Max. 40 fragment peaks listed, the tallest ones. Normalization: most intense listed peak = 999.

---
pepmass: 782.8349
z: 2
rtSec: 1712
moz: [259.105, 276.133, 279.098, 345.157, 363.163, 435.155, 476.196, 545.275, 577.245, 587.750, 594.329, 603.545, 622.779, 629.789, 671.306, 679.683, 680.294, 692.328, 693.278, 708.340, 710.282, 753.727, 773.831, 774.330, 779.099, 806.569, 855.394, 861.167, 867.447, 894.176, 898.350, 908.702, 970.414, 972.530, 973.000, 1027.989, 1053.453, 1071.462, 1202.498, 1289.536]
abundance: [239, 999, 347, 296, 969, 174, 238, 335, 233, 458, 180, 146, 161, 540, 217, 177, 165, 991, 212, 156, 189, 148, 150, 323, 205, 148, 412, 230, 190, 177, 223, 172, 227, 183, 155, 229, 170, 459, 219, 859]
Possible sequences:
#1 FQSMTDYGKDLME 99%
Calculated mass: 1563.6585 Da
Cleavages seen: 7 of 12
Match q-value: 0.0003
Protein match: Apolipoprotein A-II (Apoa2, P09813)
Order not fixed by the main ion series: F1-Q2, G8-L11, M12-E13
Peak annotations:
- 259.105: b2-NH3
- 276.133: b2
- 279.098: y2
- 345.157: b3-H2O
- 363.163: b3
- 435.155: internal SMTD
- 476.196: b4-H2O
- 577.245: b5-H2O
- 692.328: y6
- 710.282: b6
- 773.831: p-H2O++
- 774.330: p-NH3++
- 855.394: y7
- 970.414: y8
- 1053.453: y9-H2O
- 1071.462: y9
- 1202.498: y10
- 1289.536: y11

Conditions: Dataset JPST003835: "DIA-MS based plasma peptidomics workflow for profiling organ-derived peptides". The sample is from Mus musculus. Sample conditions: material: kidney; extract: endogenous peptide extract. Sample preparation did not include digestion with a protease. Note that the instrument was timsTOF HT.